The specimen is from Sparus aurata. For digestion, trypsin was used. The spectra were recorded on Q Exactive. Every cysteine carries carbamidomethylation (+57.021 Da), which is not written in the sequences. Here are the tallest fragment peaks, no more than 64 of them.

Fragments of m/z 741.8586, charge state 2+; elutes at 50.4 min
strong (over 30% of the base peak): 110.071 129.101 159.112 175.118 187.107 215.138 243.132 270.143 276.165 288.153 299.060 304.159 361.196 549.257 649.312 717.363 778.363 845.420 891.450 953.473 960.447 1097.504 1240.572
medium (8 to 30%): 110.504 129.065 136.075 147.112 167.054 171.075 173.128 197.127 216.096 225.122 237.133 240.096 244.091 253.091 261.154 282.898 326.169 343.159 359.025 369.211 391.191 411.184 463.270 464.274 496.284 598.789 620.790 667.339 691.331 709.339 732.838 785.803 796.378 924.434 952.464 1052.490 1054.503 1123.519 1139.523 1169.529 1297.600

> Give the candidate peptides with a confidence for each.
EITSQQEYLDTR
Probability correct: 99%

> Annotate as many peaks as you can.
136.075 (imm Y), 175.118 (y1+), 215.138 (a2+), 225.122 (b2-H2O+), 243.132 (b2+), 276.165 (y2+), 326.169 (b3-H2O+), 391.191 (y3+), 620.790 (y10++), 667.339 (y5+), 778.363 (y6-H2O+), 796.378 (y6+), 924.434 (y7+), 1052.490 (y8+), 1139.523 (y9+), 1240.572 (y10+)